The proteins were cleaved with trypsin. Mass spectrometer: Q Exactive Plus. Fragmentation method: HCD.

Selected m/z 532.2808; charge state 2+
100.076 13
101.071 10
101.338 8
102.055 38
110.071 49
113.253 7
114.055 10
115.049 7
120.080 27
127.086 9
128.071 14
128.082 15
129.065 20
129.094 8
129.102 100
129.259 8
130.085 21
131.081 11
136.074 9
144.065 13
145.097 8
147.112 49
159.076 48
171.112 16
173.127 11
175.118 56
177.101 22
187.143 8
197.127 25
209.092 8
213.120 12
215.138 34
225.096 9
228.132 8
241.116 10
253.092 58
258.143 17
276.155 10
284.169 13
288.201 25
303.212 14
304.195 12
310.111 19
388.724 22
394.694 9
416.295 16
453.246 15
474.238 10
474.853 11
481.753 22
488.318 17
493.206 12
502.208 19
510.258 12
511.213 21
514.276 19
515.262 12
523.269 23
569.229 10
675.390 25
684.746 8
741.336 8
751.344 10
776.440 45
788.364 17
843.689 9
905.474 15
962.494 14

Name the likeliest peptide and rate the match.
TGETC[Carbamidomethyl]VLKR (0.99)

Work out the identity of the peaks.
y1 = 175.118 | y2 = 303.212 | y3 = 416.295 | y5 = 675.390 | y6 = 776.440 | y6++ = 388.724 | y7 = 905.474 | y7++ = 453.246 | y8 = 962.494 | y8++ = 481.753 | b2 = 159.076 | a2 = 131.081 | precursor-H2O++ = 523.269 | internal TC[Carbamidomethyl]VL = 474.238 | Imm-E = 102.055

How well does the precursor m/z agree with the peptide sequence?
Expected m/z 532.2819; deviation -2.0 ppm.

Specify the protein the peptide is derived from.
C-terminal of Roc (COR) domain-containing protein (Mp_4g13180, A0AAF6B9F7), residues 424 to 432; number of other genes with the same peptide: 8.

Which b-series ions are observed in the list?
b2.

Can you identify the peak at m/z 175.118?
Peak m/z 175.118 -> y1: the last residue (R), charge 1+.